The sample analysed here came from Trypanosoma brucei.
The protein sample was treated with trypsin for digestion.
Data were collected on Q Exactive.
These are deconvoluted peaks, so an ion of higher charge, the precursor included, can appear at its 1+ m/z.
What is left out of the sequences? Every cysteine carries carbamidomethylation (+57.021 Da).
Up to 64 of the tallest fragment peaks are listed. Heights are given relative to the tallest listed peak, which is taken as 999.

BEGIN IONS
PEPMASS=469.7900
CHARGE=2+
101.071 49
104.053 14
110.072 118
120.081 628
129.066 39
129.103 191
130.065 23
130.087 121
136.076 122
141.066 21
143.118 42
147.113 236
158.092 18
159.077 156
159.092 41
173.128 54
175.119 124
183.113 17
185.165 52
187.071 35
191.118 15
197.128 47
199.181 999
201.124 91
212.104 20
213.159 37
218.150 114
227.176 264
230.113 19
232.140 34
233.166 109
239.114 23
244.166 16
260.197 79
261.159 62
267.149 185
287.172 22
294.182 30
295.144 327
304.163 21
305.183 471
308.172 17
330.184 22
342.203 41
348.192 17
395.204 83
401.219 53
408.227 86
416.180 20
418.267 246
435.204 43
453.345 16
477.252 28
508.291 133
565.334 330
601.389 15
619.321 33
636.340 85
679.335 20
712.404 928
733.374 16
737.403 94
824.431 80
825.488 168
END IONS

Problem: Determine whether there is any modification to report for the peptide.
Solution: No reportable modification.

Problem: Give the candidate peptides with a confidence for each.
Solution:
#1 LLFFISAK (confidence 0.99)

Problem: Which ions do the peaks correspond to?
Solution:
  147.113 y1
  218.150 y2
  305.183 y3
  418.267 y4
  565.334 y5
  712.404 y6
  825.488 y7
  227.176 b2
  129.103 y1-H2O
  130.087 y1-NH3
  201.124 y2-NH3
  287.172 y3-H2O
  348.192 y6-NH3(2+)
  199.181 a2
  141.066 int(SA-H2O)
  159.077 int(SA)
  233.166 int(LF-CO)
  261.159 int(LF)
  267.149 int(FF-CO)
  295.144 int(FF)
  408.227 int(LFF)
  120.081 immonium F

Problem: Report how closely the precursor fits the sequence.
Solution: The error is +1.9 ppm, given a calculated m/z of 469.7891.

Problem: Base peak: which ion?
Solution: That's a2 at m/z 199.181, in other words the first 2 residues (LL), charge 1+, minus CO.

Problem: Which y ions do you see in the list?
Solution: y1, y2, y3, y4, y5, y6 and y7.